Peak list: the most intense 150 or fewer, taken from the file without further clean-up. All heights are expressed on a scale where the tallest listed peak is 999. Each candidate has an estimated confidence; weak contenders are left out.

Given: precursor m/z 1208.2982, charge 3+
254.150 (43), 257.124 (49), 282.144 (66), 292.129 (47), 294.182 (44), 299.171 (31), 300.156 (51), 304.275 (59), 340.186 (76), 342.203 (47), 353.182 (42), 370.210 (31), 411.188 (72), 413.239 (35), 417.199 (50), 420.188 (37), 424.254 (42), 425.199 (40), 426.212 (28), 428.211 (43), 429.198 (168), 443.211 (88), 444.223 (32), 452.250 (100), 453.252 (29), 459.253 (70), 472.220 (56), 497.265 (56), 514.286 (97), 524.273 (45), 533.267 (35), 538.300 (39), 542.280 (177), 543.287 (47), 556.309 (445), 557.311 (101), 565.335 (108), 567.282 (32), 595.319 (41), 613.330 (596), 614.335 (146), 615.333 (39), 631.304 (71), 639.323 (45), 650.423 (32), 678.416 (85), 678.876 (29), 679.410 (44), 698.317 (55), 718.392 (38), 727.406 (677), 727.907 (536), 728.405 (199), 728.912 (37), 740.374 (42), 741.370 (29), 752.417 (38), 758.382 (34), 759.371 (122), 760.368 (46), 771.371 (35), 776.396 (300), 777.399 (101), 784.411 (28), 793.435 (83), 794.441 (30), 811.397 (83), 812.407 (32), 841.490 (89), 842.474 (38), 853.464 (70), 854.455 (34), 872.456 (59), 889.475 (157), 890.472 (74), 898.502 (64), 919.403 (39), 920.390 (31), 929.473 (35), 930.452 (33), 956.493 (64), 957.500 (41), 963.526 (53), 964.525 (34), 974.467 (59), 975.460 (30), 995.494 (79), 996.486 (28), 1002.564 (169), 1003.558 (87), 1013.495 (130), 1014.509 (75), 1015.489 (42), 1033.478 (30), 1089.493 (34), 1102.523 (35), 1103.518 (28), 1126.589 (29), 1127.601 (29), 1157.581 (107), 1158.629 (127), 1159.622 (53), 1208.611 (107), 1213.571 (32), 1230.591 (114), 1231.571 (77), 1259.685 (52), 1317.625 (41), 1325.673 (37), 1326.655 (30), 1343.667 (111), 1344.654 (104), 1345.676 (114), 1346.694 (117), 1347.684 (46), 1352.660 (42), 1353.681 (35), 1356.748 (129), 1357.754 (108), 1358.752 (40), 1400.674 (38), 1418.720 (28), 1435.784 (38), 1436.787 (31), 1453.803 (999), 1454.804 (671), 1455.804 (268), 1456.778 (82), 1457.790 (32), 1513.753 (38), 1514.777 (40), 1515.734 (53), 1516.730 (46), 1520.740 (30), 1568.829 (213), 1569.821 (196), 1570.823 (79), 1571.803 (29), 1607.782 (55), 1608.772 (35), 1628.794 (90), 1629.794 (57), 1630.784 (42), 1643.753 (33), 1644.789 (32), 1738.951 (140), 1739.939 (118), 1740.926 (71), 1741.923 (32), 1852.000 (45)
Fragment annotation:
257.124  internal-QQ
282.144  b3-H2O
292.129  internal-YQ
299.171  internal-QIG
300.156  b3
340.186  internal-ELP
342.203  internal-VEL
353.182  internal-PPTG
370.210  internal-QQI
411.188  b4-H2O
413.239  internal-AVEL
420.188  internal-YQQ
429.198  b4
452.250  internal-PPTGV
453.252  internal-PPTGV M+1
459.253  y5
472.220  internal-PLTC[Carbamidomethyl]
514.286  a5
524.273  b5-H2O
533.267  internal-LYQQ
538.300  y6-H2O
542.280  b5
543.287  b5 M+1
556.309  y6
557.311  y6 M+1
565.335  internal-PPTGVL
595.319  y7-H2O
613.330  y7
614.335  y7 M+1
615.333  y7 M+2
631.304  internal-PELYQ
678.876  y14(2+)
698.317  internal-PLTC[Carbamidomethyl]PE
718.392  y15-H2O(2+)
727.406  y15(2+)
727.907  y15(2+) M+1
728.405  y15(2+) M+2
728.912  y15(2+) M+3
752.417  b7
758.382  y8-H2O
759.371  y8-NH3
760.368  y8-NH3 M+1
776.396  y8
777.399  y8 M+1
853.464  b8
872.456  y9-NH3
889.475  y9
890.472  y9 M+1
995.494  b9-H2O
1002.564  y10
1013.495  b9
1127.601  y22-NH3(2+)
1259.685  y13
1352.660  b12
1356.748  y14
1357.754  y14 M+1
1358.752  y14 M+2
1435.784  y15-H2O
1436.787  y15-H2O M+1
1453.803  y15
1454.804  y15 M+1
1455.804  y15 M+2
1515.734  b13
1516.730  b13 M+1
1568.829  y16
1569.821  y16 M+1
1570.823  y16 M+2
1738.951  y18
1852.000  y19
Top candidate: EAVELPLTC[Carbamidomethyl]PELYQQIGIDPPTGVLLYGPPGTGK
Estimated confidence: high, 99%
Mods: carbamidomethylation on C9
Molecular formula: C165H260N38O51S
Calculated mass: 3621.8640 Da
Precursor mass error: +2.4 ppm
Intensity explained: 68%
Backbone bonds with an ion: 20 of 33
Protein's organism: Toxoplasma gondii
Residues the ladder does not order: E1-V3, P6-L7, P10-L12, G17-I18, T22-V24, P30-K34

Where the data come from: The sample is from Toxoplasma gondii GT1. Digestion of the proteins employed trypsin. Spectrometer: Q Exactive.